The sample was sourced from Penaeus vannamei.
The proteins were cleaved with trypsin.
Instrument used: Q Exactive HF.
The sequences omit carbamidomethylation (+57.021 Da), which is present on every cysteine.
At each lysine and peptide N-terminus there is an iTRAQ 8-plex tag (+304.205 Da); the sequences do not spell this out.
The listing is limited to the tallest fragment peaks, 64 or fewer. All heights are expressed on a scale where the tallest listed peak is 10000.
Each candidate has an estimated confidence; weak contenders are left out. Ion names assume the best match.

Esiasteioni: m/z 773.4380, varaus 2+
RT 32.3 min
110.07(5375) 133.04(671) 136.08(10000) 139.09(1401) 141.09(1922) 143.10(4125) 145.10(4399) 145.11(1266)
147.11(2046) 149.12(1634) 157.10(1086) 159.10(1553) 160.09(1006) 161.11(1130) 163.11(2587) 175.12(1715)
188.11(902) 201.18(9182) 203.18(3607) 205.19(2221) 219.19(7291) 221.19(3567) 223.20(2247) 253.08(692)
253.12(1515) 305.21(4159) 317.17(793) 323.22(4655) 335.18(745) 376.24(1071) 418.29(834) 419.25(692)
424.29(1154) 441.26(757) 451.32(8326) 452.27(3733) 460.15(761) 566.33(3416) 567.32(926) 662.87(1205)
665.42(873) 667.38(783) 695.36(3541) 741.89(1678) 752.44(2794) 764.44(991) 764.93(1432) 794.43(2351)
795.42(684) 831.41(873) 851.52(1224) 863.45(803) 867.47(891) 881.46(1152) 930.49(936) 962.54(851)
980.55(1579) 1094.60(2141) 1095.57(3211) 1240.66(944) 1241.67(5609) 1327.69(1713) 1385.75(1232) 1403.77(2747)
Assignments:
| m/z | ion |
|---|---|
| 451.32 | y1 |
| 665.42 | y3 |
| 752.44 | y4 |
| 851.52 | y5 |
| 1094.60 | y7 |
| 566.33 | b2 |
| 695.36 | b3 |
| 794.43 | b4 |
| 881.46 | b5 |
| 980.55 | b6 |
| 1095.57 | b7 |
| 863.45 | b5-H2O |
| 962.54 | b6-H2O |
| 424.29 | a1 |
| 667.38 | a3 |
| 764.44 | parent-H2O^2 |
| 764.93 | parent-NH3^2 |
ID: FNEVSVDK
Match confidence: 99%
Modified residues: only the fixed ones
Elemental formula: C55[13C]14H112N16[15N]2O21
Error: -2.9 ppm
Intensity explained: 25%
Cleavages seen: 7 of 7
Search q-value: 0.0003
Observed mass: 1544.861 Da
Residues the ladder does not order: none